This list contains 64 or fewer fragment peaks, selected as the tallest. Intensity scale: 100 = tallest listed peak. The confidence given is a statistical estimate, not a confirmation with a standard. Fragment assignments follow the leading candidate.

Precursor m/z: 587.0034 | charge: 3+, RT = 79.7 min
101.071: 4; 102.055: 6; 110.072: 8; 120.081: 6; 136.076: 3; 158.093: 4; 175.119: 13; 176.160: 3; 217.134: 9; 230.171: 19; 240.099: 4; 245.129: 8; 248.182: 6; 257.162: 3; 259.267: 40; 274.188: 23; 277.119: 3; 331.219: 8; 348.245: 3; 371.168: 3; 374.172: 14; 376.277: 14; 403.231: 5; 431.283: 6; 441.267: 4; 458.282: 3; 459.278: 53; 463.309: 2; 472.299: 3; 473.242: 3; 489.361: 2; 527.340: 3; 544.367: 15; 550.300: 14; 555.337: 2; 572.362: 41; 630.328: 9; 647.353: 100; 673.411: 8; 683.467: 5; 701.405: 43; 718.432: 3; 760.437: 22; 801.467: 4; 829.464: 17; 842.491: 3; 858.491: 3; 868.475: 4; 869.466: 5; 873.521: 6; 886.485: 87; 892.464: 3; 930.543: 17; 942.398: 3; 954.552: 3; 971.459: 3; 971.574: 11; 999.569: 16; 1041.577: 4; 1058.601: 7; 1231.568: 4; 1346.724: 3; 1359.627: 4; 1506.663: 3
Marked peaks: y(1) +R at 175.119, y(2) +V at 274.188, y(3) +E at 403.231, y(4) +F at 550.300, y(5) +P at 647.353, y(6) +L at 760.437, y(7) +L at 873.521, y(8) +G at 930.543, y(9) +Q at 1058.601, b(1) +[TMT6plex]-T at 331.219, b(2) +Q at 459.278, b(3) +I at 572.362, b(4) +E at 701.405, b(5) +Q at 829.464, b(6) +G at 886.485, b(7) +L at 999.569, y(1)-NH3 at 158.093, y(2)-NH3 at 257.162, y(5)-NH3 at 630.328, y(9)-NH3 at 1041.577, b(2)-H2O at 441.267, b(3)-NH3 at 555.337, b(6)-H2O at 868.475, b(6)-NH3 at 869.466, a(2) at 431.283, a(3) at 544.367, a(4) at 673.411, a(5) at 801.467, a(6) at 858.491, a(7) at 971.574, int. PF-CO at 217.134, int. PF at 245.129, int. FE at 277.119, int. PFE at 374.172, int. PFEV at 473.242, Q immonium at 101.071, E immonium at 102.055, F immonium at 120.081, tag ion at 230.171
Candidate: [TMT6plex]-TQIEQGLLPFEVR
Confidence: 99%
Formula: C77[13C]4H132N19[15N]O23; Theoretical neutral mass: 1757.9879 Da; Share of listed intensity explained: 82%; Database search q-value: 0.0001; Protein's organism: Bacillus subtilis; Observed mass: 1757.988 Da; Residues the ladder does not order: none

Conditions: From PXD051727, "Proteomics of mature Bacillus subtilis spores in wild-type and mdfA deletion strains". The sample material stems from Bacillus subtilis PY79. Sample conditions: strain: PY79; material: mature spores; extract: high pH reversed-phase peptide fraction; fraction: 4. Proteolytic enzyme: trypsin. The spectra were recorded on Orbitrap Fusion.